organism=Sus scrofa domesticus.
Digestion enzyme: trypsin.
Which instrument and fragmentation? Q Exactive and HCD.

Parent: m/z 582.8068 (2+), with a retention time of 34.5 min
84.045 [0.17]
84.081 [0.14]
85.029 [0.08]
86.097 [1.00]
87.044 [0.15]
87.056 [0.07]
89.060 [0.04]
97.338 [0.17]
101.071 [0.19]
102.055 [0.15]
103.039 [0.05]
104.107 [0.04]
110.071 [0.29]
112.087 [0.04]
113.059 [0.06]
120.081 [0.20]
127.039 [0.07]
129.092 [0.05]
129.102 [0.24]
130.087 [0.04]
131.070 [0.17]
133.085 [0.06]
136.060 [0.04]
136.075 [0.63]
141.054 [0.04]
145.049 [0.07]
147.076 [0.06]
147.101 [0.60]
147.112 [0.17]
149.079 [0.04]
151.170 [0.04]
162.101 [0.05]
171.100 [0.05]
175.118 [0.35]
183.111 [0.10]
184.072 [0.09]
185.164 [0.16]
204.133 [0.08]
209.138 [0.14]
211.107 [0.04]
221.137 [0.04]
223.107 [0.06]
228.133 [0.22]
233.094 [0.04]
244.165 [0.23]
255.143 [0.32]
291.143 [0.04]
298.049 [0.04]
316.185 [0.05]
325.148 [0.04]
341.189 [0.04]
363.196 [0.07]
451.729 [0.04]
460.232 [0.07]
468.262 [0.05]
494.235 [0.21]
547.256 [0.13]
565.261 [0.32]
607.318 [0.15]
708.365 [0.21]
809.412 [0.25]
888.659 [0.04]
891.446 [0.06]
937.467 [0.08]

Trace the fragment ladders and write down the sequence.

Converting the precursor at m/z 582.8068 (2+) to neutral mass gives 1163.599 Da.

For the y series, read from the C-terminus and start from water plus a proton (19.018):
y1 175.118: +156.100 = R
y3 363.196: +188.078 = a gap that fits G + M, or S + T (order open)
y4 494.235: +131.039 = M
y5 607.318: +113.083 = L/I
y6 708.365: +101.047 = T
y7 809.412: +101.047 = T
y8 937.467: +128.055 = Q
Taking the last y ion from MH+ leaves 227.14 = a gap that fits A + R, or L/I + N, or Q + V (order open)

From these steps alone: (227.14 Da)QTTLM(188.078 Da)R. Any L could be I.

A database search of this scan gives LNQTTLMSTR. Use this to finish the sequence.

The gap of 227.14 is LN, calculated 227.127.
The gap of 188.078 is ST, calculated 188.080.
The whole peptide comes to 1163.597 Da, against 1163.599 measured.

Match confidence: secure
Fragment assignments:
mz,ion
84.045,immonium Q-NH3
86.097,immonium L/I
87.056,immonium N
101.071,immonium Q
112.087,immonium R-NH3
175.118,y1
211.107,b2-NH3
228.133,b2
316.185,int. TTL
363.196,y3
460.232,y8-H2O(2+)
494.235,y4
607.318,y5
708.365,y6
809.412,y7
937.467,y8